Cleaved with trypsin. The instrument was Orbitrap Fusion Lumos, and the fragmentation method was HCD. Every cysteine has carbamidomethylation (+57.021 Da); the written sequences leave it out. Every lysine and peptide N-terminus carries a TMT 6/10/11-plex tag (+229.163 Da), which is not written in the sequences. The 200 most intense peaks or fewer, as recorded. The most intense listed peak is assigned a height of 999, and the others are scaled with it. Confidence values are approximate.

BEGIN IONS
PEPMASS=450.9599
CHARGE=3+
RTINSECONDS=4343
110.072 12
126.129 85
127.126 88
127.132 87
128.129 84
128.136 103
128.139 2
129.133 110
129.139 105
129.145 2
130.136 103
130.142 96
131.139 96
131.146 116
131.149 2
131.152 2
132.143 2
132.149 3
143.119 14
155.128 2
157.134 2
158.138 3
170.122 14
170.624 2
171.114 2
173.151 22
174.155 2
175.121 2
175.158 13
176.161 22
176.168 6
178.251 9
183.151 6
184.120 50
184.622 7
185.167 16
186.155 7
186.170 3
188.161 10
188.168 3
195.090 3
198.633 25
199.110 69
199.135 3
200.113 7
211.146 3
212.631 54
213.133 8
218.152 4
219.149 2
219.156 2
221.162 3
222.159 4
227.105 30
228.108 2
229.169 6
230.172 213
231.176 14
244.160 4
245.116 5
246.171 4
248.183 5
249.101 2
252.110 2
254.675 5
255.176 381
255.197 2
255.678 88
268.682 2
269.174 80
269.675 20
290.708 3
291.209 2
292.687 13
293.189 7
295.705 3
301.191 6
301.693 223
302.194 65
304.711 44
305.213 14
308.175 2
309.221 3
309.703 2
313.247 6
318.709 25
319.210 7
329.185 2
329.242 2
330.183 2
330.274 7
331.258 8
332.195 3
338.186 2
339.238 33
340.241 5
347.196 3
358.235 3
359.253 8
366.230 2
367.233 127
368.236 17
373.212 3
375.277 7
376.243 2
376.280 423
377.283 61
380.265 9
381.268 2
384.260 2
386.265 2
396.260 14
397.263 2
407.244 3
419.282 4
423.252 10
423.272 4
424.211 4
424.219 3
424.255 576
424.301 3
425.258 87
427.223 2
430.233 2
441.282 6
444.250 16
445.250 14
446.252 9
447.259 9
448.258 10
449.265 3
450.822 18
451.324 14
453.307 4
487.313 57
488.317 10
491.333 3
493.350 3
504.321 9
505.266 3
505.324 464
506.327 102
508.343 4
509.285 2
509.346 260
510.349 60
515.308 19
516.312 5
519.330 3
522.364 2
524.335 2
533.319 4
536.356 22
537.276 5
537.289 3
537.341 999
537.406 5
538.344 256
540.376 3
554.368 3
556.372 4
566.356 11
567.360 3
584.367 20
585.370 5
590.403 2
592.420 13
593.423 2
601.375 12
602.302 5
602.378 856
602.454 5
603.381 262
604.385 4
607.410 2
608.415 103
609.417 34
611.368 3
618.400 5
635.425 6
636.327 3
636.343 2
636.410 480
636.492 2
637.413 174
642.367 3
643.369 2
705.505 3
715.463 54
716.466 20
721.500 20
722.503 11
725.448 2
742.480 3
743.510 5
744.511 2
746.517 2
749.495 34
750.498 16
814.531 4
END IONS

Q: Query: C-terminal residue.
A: K = lysine.

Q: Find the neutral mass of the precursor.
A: Take the m/z, subtract 1.00728, multiply what remains by 3, and you get 1349.858 Da.

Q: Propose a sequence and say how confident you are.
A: HGIVLPEK
ID confidence: 0.99
Other candidates: none close

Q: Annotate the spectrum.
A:
- imm. H, 110.072
- tag reporter, 126.129
- tag reporter, 127.126
- tag reporter, 127.132
- tag reporter, 128.129
- tag reporter, 128.136
- tag reporter, 128.139
- tag reporter, 129.133
- tag reporter, 129.139
- tag reporter, 129.145
- tag reporter, 130.136
- tag reporter, 130.142
- tag reporter, 131.139
- tag reporter, 131.146
- tag reporter, 131.149
- tag reporter, 131.152
- int GI-CO, 143.119
- int GI, 171.114
- int LP-CO, 183.151
- b1++, 184.120
- b1++ isotope, 184.622
- int PE-CO, 199.110
- int PE-CO isotope, 200.113
- int LP, 211.146
- b2++, 212.631
- b2++ isotope, 213.133
- int PE, 227.105
- int PE isotope, 228.108
- cleaved tag, 230.172
- cleaved tag isotope, 231.176
- y2-H2O++, 244.160
- b3++, 269.174
- b3++ isotope, 269.675
- y3-H2O++, 292.687
- y3-H2O++ isotope, 293.189
- y3++, 301.693
- y3++ isotope, 302.194
- b4-H2O++, 309.703
- b4++, 318.709
- b4++ isotope, 319.210
- a1, 339.238
- a1 isotope, 340.241
- y4++, 358.235
- y1-NH3, 359.253
- b1, 367.233
- b1 isotope, 368.236
- y1, 376.280
- y1 isotope, 377.283
- a2, 396.260
- a2 isotope, 397.263
- b2, 424.255
- b2 isotope, 425.258
- y2-H2O, 487.313
- y2-H2O isotope, 488.317
- y2, 505.324
- y2 isotope, 506.327
- a3, 509.346
- a3 isotope, 510.349
- b3-H2O, 519.330
- b3, 537.341
- b3 isotope, 538.344
- y3-H2O, 584.367
- y3-H2O isotope, 585.370
- y3, 602.378
- y3 isotope, 603.381
- y3 2nd isotope, 604.385
- a4, 608.415
- a4 isotope, 609.417
- b4-H2O, 618.400
- b4, 636.410
- b4 isotope, 637.413
- y4, 715.463
- y4 isotope, 716.466
- a5, 721.500
- a5 isotope, 722.503
- b5, 749.495
- b5 isotope, 750.498
- y5, 814.531

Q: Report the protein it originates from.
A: DNA primase (dnaG, B8FTY2), residues 93 to 100.